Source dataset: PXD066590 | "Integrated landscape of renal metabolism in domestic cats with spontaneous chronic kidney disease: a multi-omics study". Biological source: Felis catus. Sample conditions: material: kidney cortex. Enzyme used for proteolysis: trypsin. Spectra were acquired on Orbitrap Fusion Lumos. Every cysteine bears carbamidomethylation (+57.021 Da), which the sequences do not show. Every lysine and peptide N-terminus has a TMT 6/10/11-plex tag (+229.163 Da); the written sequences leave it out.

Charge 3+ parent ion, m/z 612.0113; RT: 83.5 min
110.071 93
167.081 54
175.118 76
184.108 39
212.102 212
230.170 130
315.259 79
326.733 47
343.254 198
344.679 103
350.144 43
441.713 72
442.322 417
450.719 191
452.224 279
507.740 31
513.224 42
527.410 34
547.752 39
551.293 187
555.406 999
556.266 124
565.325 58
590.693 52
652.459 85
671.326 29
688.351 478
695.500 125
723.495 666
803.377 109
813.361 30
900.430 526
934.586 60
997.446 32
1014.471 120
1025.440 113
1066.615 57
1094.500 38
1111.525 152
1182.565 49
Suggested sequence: IVLPAPNPDHVGGYR
Estimated confidence: very high
Modified residues: only the fixed ones | Elemental formula: C81[13C]4H133N22[15N]O22 | Mass error: +1.1 ppm | Bonds covered: 12 of 14 | Organism: Felis catus | Neutral mass: 1833.012 Da
Assigned peaks: H immonium 110.071, y1 175.118, internal PN-CO 184.108, internal PN 212.102, cleaved tag 230.170, a1 315.259, b1 343.254, y6++ 344.679, internal PDH 350.144, y8-H2O++ 441.713, b2 442.322, y8++ 450.719, y4 452.224, y9++ 507.740, a3 527.410, y10-NH3++ 547.752, y5 551.293, b3 555.406, y10++ 556.266, b4 652.459, y6-NH3 671.326, y6 688.351, a5 695.500, b5 723.495, y7 803.377, y8 900.430, b7 934.586, y9-NH3 997.446, y9 1014.471, y10-NH3 1094.500, y10 1111.525, y11 1182.565